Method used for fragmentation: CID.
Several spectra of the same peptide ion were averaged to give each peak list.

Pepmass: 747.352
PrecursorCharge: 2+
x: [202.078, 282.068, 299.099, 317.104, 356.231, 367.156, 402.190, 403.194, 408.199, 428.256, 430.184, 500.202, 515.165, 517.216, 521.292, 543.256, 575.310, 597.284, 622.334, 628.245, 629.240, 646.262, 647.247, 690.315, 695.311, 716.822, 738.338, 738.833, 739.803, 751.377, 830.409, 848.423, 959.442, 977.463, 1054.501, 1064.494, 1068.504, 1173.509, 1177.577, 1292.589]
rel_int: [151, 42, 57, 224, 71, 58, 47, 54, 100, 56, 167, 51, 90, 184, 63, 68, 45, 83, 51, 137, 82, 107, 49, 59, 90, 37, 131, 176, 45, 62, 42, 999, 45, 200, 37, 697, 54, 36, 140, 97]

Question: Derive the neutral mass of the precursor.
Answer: 1492.689 Da, where the mass equals 2 times (m/z − 1.00728).

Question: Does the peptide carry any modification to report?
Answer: None to report.

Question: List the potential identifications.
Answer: NSDISEPETLSSSK [confident]

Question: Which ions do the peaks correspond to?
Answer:
* 408.199 = y4
* 521.292 = y5
* 622.334 = y6
* 751.377 = y7
* 848.423 = y8
* 977.463 = y9
* 1064.494 = y10
* 1177.577 = y11
* 1292.589 = y12
* 690.315 = y13^2
* 202.078 = b2
* 317.104 = b3
* 430.184 = b4
* 517.216 = b5
* 646.262 = b6
* 1173.509 = b11
* 830.409 = y8-H2O
* 959.442 = y9-H2O
* 299.099 = b3-H2O
* 500.202 = b5-NH3
* 628.245 = b6-H2O
* 629.240 = b6-NH3
* 402.190 = a4
* 738.338 = prec-H2O^2
* 738.833 = prec-NH3^2

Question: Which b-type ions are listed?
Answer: b2, b3, b4, b5, b6 and b11.